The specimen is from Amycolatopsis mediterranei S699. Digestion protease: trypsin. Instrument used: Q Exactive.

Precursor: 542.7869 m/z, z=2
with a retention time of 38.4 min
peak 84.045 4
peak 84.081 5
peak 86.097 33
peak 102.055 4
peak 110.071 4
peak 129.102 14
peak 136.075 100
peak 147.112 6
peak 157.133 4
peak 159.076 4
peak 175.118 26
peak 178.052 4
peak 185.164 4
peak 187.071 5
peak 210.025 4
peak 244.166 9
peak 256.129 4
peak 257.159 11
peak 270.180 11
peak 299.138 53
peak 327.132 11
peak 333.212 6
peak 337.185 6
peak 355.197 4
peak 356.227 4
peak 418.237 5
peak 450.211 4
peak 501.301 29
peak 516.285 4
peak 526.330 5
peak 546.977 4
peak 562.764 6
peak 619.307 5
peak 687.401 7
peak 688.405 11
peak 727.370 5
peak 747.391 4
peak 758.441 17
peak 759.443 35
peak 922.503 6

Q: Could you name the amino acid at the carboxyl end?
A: It is lysine (K).

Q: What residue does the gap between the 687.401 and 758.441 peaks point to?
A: Gap of 71.040 observed, consistent with residue mass 71.037 for alanine (A).

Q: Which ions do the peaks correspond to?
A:
  147.112 y1+
  333.212 y3+
  501.301 y5+
  687.401 y7+
  758.441 y8+
  327.132 b2+
  129.102 y1-H2O+
  299.138 a2+
  159.076 internal AS
  256.129 internal PAS
  355.197 internal ASVP
  84.081 imm K-NH3
  136.075 imm Y

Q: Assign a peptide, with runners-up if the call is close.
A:
- YYASVPASVK (secure)

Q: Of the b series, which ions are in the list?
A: b2.

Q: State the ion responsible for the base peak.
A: m/z: 136.075 | Ion: imm Y | Description: the immonium ion of tyrosine

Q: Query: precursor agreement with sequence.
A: Calc. m/z 542.7873, error -0.7 ppm.

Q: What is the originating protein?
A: Aminomethyltransferase (gcvT, A0A9R0U761), residues 169 to 178.